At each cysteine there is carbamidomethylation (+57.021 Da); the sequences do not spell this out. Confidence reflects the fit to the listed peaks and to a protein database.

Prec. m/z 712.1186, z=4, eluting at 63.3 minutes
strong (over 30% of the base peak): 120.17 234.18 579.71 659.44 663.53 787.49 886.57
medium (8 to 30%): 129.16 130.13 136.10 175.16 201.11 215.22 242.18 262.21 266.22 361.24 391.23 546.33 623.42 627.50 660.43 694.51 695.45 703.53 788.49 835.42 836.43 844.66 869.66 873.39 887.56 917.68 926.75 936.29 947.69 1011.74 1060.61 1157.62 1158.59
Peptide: NFEILNDEGNKDKSELLVQIEEIR
Assignment confidence: 0.90
Modified residues: none
Precursor error: -1.8 ppm
Matched intensity: 32%
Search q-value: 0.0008
Organism: Exaiptasia diaphana
Interpreted peaks:
m/z 120.17: immonium F
m/z 175.16: y1
m/z 234.18: a2
m/z 262.21: b2
m/z 391.23: b3
m/z 546.33: y4
m/z 659.44: y5
m/z 787.49: y6
m/z 886.57: y7
m/z 887.56: y7 M+1
m/z 936.29: y16++

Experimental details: Biological source: Exaiptasia diaphana. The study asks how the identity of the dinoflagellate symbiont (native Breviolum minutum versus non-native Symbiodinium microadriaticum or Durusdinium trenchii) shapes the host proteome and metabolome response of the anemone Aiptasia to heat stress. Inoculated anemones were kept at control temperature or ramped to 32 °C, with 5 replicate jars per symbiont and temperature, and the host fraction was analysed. Conditions of this sample: material: host tissue fraction (symbionts removed). Digestion protease: trypsin. Spectra from Orbitrap Fusion Lumos, fragmentation method HCD. Fragments were measured at unit resolution, so match them within 0.5 m/z.